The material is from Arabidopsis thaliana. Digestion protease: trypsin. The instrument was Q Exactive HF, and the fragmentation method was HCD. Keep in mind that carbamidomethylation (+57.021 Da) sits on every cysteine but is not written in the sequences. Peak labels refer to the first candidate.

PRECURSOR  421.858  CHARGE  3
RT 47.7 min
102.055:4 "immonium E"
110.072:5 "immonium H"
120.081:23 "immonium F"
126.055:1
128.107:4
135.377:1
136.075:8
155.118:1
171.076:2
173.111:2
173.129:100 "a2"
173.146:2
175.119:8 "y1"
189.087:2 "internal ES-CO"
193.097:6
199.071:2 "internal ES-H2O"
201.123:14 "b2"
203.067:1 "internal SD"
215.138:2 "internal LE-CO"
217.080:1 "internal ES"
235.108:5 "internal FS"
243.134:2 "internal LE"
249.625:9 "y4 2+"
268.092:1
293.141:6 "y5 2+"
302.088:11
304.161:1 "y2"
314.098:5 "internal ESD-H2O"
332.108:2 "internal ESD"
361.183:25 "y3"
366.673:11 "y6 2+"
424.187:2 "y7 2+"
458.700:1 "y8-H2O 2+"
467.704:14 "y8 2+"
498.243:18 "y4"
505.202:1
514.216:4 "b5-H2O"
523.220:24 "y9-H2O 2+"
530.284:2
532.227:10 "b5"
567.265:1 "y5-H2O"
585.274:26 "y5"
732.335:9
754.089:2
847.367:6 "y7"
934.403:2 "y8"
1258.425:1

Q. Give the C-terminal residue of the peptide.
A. Arginine, i.e. R.

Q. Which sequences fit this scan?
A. SLESDFSHGER [near certain, 99%]